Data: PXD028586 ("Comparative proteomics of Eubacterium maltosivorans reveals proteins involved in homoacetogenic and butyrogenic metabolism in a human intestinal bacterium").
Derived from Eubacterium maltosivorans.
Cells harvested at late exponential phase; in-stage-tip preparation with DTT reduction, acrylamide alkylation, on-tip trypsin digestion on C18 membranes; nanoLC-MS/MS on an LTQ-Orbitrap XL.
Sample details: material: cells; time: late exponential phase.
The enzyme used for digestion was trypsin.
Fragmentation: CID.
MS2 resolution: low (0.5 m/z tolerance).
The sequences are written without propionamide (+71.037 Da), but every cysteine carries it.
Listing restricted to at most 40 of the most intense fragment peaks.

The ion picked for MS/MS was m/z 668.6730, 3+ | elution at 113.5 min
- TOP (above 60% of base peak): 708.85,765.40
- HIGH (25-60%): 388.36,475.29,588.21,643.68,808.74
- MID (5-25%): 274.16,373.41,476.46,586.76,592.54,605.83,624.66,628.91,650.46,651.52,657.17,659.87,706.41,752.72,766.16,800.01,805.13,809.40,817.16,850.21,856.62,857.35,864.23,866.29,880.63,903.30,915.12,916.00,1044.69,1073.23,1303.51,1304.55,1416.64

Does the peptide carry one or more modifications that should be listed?
Modifications to report: none.

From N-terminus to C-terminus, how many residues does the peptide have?
A total of 18 residues.

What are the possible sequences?
MIQAEDSQGLTEILSNVR
Match probability: 99%
Alternatives: none

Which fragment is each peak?
y2: 274.16
b3: 373.41
y3 or b7++: 388.36
y4: 475.29
y4 isotope: 476.46
y5: 588.21
b13++: 708.85
b14++: 765.40
b15-H2O++: 800.01
b15++: 808.74
b16++: 866.29
y16++: 880.63
b8: 903.30
y9: 1044.69
b10: 1073.23
b12: 1303.51
b12 isotope: 1304.55
b13: 1416.64

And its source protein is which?
Prephenate dehydrogenase (CPZ25_013970, A0A4P9CC05), residues 262 to 279.